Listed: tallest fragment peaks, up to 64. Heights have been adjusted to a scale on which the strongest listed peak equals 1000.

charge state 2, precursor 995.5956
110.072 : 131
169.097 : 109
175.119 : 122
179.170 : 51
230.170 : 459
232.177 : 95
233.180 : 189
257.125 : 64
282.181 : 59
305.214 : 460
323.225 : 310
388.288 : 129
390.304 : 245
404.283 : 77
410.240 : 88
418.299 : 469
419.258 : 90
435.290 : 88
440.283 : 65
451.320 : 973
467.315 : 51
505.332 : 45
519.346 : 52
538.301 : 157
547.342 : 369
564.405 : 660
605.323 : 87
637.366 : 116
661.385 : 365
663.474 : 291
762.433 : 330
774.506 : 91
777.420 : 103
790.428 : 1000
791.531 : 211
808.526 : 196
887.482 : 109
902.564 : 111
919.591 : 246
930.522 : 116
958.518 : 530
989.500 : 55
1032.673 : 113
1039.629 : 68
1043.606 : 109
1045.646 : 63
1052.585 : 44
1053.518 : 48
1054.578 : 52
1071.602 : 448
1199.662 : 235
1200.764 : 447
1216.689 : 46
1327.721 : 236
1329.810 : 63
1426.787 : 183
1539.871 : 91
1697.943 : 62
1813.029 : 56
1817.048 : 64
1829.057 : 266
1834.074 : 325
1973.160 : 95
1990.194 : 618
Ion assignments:
internal PA: 169.097
internal QQ: 257.125
internal PAI: 282.181
cleaved tag: 305.214
a1: 390.304
internal PAIQ: 410.240
b1: 418.299
y1: 451.320
a2: 519.346
internal PAIQQ: 538.301
b2: 547.342
y2: 564.405
internal PAIQQV: 637.366
b3: 661.385
y3: 663.474
a4: 762.433
y4-NH3: 774.506
b4: 790.428
y4: 791.531
b5: 887.482
y5-NH3: 902.564
y5: 919.591
a6: 930.522
b6: 958.518
y6: 1032.673
a7: 1043.606
b7-NH3: 1054.578
b7: 1071.602
b8: 1199.662
y8: 1200.764
b9: 1327.721
y9: 1329.810
b10: 1426.787
b11: 1539.871
precursor: 1990.194
Best hit: [+304.2071]-LENEPAIQQVLK[+304.2071], very strong, 99%
Modified residues: a TMTpro tag on the N-terminus and a TMTpro tag on K12
Calculated monoisotopic mass: 1989.1756 Da
Matched intensity: 74%
Backbone bonds with an ion: 11 of 11
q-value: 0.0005
From protein: Peroxisomal acyl-coenzyme A oxidase 2 (ACOX2, Q99424)
Location: 562-573
Protein's organism: Homo sapiens
Observed mass: 1989.177 Da
Residues whose order the peaks leave open: none

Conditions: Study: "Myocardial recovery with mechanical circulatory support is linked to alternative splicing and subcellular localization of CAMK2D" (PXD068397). Sample source (organism): Homo sapiens. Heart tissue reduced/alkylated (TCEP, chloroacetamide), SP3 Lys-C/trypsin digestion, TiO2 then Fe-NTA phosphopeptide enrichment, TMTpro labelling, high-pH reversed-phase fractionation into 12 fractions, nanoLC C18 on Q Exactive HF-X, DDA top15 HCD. Digestion was done with trypsin. Instrument = Q Exactive HF-X. Processing: isotope clusters collapsed and converted to charge 1; other peaks left as measured.